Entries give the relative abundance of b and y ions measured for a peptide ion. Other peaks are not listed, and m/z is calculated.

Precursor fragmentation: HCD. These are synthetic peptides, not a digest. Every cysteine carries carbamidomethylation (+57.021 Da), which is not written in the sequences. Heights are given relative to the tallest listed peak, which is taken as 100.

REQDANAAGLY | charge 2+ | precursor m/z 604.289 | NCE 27
182.081(20.0) = y1
295.165(8.0) = y2
352.187(3.0) = y3
357.662(3.0) = b6^2+
393.180(18.0) = b7^2+
423.224(2.0) = y4
428.699(13.0) = b8^2+
457.210(11.0) = b9^2+
513.752(1.0) = b10^2+
529.237(2.0) = b4
600.274(2.0) = b5
714.317(8.0) = b6
785.354(15.0) = b7
856.391(22.0) = b8
913.412(100.0) = b9
1026.496(22.0) = b10

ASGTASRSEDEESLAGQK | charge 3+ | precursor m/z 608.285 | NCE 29
159.076(35.0) = b2
317.146(10.0) = b4
388.183(2.0) = b5
631.316(16.0) = b7
674.821(40.0) = y12^2+
718.348(100.0) = b8
753.855(86.0) = y14^2+
804.379(19.0) = y15^2+
832.890(73.0) = y16^2+
876.406(15.0) = y17^2+

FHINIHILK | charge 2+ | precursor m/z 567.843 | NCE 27
147.113(39.0) = y1
260.197(23.0) = y2
285.135(100.0) = b2
373.281(8.0) = y3
381.706(22.0) = b6^2+
398.219(22.0) = b3
438.248(24.0) = b7^2+
494.309(68.0) = y8^2+
510.340(12.0) = y4
512.262(3.0) = b4
623.424(5.0) = y5
625.346(8.0) = b5
737.467(31.0) = y6
762.405(14.0) = b6
850.551(92.0) = y7
875.489(15.0) = b7
988.573(8.0) = b8

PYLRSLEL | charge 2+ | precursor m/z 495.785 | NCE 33
132.102(19.0) = y1
261.123(13.0) = b2
265.658(2.0) = b4^2+
309.174(4.0) = b5^2+
365.716(7.0) = b6^2+
430.237(13.0) = b7^2+
530.309(5.0) = b4
617.362(24.0) = y5
730.446(88.0) = y6
859.467(30.0) = b7
893.509(100.0) = y7

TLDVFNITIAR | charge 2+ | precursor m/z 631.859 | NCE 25
175.119(4.0) = y1
215.139(53.0) = b2
246.156(9.0) = y2
330.166(72.0) = b3
359.240(8.0) = y3
417.745(3.0) = y7^2+
429.234(22.0) = b4
460.288(33.0) = y4
524.793(2.0) = y9^2+
573.372(15.0) = y5
576.303(6.0) = b5
581.335(3.0) = y10^2+
687.415(41.0) = y6
690.346(3.0) = b6
803.430(5.0) = b7
834.483(90.0) = y7
904.477(1.0) = b8
933.552(24.0) = y8
1048.579(100.0) = y9

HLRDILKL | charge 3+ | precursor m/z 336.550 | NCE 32
132.102(21.0) = y1
204.129(5.0) = b3^2+
251.150(9.0) = b2
260.197(7.0) = y2
261.643(100.0) = b4^2+
318.185(29.0) = b5^2+
374.727(6.0) = b6^2+
407.251(3.0) = b3
522.278(45.0) = b4
635.362(27.0) = b5
748.446(15.0) = b6
757.493(4.0) = y6

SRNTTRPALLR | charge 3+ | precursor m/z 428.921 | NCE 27
175.119(44.0) = y1
244.140(7.0) = b2
280.643(1.0) = b5^2+
285.192(32.0) = y5^2+
288.203(4.0) = y2
358.183(4.0) = b3
358.694(100.0) = b6^2+
363.243(4.0) = y6^2+
401.287(9.0) = y3
413.767(11.0) = y7^2+
442.738(11.0) = b8^2+
459.231(11.0) = b4
464.290(16.0) = y8^2+
472.324(10.0) = y4
499.281(46.0) = b9^2+
521.312(62.0) = y9^2+
555.823(57.0) = b10^2+
560.279(6.0) = b5
569.377(85.0) = y5

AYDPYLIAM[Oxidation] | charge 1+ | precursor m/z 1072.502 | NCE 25
166.053(4.0) = y1
237.090(11.0) = y2
350.135(3.0) = b3
350.174(10.0) = y3
447.187(4.0) = b4
463.258(15.0) = y4
610.251(14.0) = b5
626.322(2.0) = y5
723.335(100.0) = b6
836.419(87.0) = b7
838.401(6.0) = y7
907.456(24.0) = b8

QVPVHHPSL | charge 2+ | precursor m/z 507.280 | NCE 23
228.134(34.0) = b2
316.187(15.0) = y3
393.716(31.0) = y7^2+
441.733(3.0) = b8^2+
443.251(2.0) = y8^2+
453.246(3.0) = y4
561.314(2.0) = b5
590.305(4.0) = y5
689.373(2.0) = y6
698.373(5.0) = b6
786.426(100.0) = y7

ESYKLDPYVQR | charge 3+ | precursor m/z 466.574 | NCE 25
175.119(8.0) = y1
201.627(6.0) = y3^2+
217.082(1.0) = b2
303.178(41.0) = y2
331.685(52.0) = y5^2+
402.246(100.0) = y3
509.788(5.0) = y8^2+
565.309(34.0) = y4
591.319(8.0) = y9^2+
621.324(2.0) = b5
634.835(7.0) = y10^2+
662.362(38.0) = y5
736.351(8.0) = b6
777.389(3.0) = y6
833.404(5.0) = b7
890.473(4.0) = y7
996.467(2.0) = b8

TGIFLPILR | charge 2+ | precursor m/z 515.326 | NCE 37
159.076(12.0) = b2
175.119(16.0) = y1
249.674(5.0) = y4^2+
272.160(20.0) = b3
288.203(3.0) = y2
401.287(2.0) = y3
419.229(4.0) = b4
498.340(83.0) = y4
611.424(39.0) = y5
758.492(100.0) = y6
871.576(7.0) = y7
928.598(7.0) = y8

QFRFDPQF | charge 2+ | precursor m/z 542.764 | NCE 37
166.086(17.0) = y1
276.134(4.0) = b2
294.145(1.0) = y2
391.198(3.0) = y3
432.235(11.0) = b3
579.304(12.0) = b4
694.331(100.0) = b5
791.383(6.0) = b6
919.442(5.0) = b7